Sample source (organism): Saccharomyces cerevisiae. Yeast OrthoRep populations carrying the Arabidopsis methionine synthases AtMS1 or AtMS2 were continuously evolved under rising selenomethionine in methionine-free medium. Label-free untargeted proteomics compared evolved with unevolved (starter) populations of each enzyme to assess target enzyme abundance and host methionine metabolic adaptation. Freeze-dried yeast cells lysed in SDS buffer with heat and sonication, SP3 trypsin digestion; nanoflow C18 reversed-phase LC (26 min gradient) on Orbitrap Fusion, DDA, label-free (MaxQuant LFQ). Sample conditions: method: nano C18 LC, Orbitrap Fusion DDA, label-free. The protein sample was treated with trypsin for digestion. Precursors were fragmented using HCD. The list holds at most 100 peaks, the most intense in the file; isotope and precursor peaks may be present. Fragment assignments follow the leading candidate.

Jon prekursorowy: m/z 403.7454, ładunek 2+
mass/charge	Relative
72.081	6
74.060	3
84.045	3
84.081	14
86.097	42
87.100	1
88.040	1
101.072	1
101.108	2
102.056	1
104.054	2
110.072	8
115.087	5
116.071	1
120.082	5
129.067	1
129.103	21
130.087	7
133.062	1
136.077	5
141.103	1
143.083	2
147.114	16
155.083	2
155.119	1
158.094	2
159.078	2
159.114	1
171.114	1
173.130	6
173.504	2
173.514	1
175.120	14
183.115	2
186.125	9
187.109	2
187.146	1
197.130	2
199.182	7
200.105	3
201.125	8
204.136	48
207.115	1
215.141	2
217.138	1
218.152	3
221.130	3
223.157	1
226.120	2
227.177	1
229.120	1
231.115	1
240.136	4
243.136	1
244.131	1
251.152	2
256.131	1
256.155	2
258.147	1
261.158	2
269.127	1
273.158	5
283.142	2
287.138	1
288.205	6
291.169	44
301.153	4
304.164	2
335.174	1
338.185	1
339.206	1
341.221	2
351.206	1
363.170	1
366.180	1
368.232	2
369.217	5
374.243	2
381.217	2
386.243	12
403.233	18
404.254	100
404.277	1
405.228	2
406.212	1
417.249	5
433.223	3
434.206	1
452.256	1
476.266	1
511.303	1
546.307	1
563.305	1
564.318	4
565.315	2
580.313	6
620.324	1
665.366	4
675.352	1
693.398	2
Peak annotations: [(147.114, "y1"), (218.152, "y2"), (381.217, "y3"), (452.256, "y4"), (580.313, "y6"), (693.398, "y7"), (227.177, "b2"), (129.103, "y1-H2O"), (130.087, "y1-NH3"), (201.125, "y2-NH3"), (199.182, "a2"), (200.105, "internal-GAA"), (363.170, "internal-GAAY"), (84.081, "immonium K-NH3"), (86.097, "immonium L/I"), (101.108, "immonium K"), (136.077, "immonium Y"), (87.100, "immonium L/I 13C")]
Peptide call: IIGAAYAK [confident]
PTMs: none | Protein match: Protein phosphatase 2C homolog 7, mitochondrial (PTC7, P38797) | Position in protein: 154-161 | Precursor neutral mass: 805.476 Da
Likely interfering peptide: AATFIER, 2+, precursor 404.22. Ions: b2 143.083, y1 175.120, b3 244.131, y2 304.164, y3 417.249, y4 564.318, y5 665.366